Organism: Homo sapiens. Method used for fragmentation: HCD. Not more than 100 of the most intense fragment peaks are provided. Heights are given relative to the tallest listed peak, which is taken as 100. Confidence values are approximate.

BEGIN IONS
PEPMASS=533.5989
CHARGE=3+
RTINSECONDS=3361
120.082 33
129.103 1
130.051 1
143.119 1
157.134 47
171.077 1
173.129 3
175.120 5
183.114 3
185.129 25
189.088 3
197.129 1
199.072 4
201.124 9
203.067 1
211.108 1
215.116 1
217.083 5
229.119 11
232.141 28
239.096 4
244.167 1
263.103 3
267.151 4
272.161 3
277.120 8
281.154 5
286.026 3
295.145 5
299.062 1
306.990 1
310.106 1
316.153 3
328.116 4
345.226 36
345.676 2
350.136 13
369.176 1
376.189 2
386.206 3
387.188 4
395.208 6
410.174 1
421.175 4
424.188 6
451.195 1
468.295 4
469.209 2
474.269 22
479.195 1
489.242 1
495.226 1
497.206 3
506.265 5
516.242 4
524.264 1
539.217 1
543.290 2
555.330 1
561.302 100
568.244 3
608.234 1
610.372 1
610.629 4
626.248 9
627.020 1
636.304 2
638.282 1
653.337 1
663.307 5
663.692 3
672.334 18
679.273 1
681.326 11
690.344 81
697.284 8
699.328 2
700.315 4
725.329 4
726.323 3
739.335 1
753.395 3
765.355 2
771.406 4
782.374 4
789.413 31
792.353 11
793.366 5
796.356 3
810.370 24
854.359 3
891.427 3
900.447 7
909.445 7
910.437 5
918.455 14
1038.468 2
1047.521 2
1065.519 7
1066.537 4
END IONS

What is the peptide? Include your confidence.
ALSDFFEVESELGR (99%)

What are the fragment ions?
120.08 -> immonium F; 157.13 -> a2; 173.13 -> int LS-CO; 175.12 -> y1; 183.11 -> int LS-H2O; 185.13 -> b2; 189.09 -> int ES-CO; 199.07 -> int ES-H2O; 201.12 -> int LS; 203.07 -> int SD; 211.11 -> int EV-H2O; 215.12 -> y2-NH3; 217.08 -> int ES; 229.12 -> int EV; 232.14 -> y2; 244.17 -> a3; 263.10 -> int DF; 267.15 -> int FF-CO; 272.16 -> b3; 277.12 -> int FE; 281.15 -> y5^2+; 295.15 -> int FF; 316.15 -> int LSD; 345.23 -> y3; 345.68 -> y6^2+; 350.14 -> int SDF; 369.18 -> b4-H2O; 376.19 -> int FEV; 386.21 -> y7-H2O^2+; 387.19 -> b4; 395.21 -> y7^2+; 410.17 -> int DFF; 424.19 -> int FFE; 474.27 -> y4; 497.21 -> int SDFF; 516.24 -> b5-H2O; 524.26 -> y9-H2O^2+; 539.22 -> int DFFE; 543.29 -> y5-H2O; 561.30 -> y5; 672.33 -> y6-H2O; 681.33 -> b6; 690.34 -> y6; 771.41 -> y7-H2O; 782.37 -> a7; 789.41 -> y7; 792.35 -> b7-H2O; 810.37 -> b7; 891.43 -> b8-H2O; 900.45 -> y8-H2O; 909.45 -> b8; 918.46 -> y8; 1047.52 -> y9-H2O; 1065.52 -> y9

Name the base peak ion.
Ion y5 is the peak at m/z 561.302: the last 5 residues (SELGR), charge 1+.

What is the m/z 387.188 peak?
m/z 387.188 is assigned as b4, that is, the first 4 residues (ALSD), charge 1+.